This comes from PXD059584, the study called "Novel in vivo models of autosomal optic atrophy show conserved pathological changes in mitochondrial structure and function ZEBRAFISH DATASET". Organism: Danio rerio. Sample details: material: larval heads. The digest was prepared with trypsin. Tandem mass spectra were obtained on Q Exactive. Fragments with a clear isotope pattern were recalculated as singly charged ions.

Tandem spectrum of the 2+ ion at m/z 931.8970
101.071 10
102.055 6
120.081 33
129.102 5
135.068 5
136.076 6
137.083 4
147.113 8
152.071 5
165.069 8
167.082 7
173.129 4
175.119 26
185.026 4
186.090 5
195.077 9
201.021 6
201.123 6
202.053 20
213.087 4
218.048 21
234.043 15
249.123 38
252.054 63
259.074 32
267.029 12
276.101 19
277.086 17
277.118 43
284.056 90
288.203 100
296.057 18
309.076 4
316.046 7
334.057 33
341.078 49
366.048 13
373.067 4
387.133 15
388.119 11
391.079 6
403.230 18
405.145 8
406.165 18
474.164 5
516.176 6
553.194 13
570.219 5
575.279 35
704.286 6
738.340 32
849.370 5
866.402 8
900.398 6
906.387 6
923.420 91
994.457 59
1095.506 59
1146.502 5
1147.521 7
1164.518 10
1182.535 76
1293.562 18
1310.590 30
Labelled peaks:
ion	m/z
y2	288.203
y8	923.420
y11	1182.535
y9	994.457
y10	1095.506
b2	277.118
a2	249.123
y5	575.279
imm F	120.081
y6	738.340
int EM(ox)-H2O	259.074
y12	1310.590
y1	175.119
int M(ox)Q	276.101
b3	406.165
y3	403.230
y12-NH3	1293.562
int EM(ox)	277.086
int EM(ox)Q-H2O	387.133
b4	553.194
y11-H2O	1164.518
imm Q	101.071
int EM(ox)Q	405.145
y7	866.402
imm Y	136.076
b6-CH4SO	704.286
y8-NH3	906.387
imm E	102.055
y7-NH3	849.370
Candidates:
1) FEEM(ox)QSTAGQYGDDLR, probability 99%
Formula: C77H115N21O31S
Theoretical neutral mass: 1861.7789 Da
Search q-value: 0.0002
From protein: Keratin 4 (krt4, F1QK60)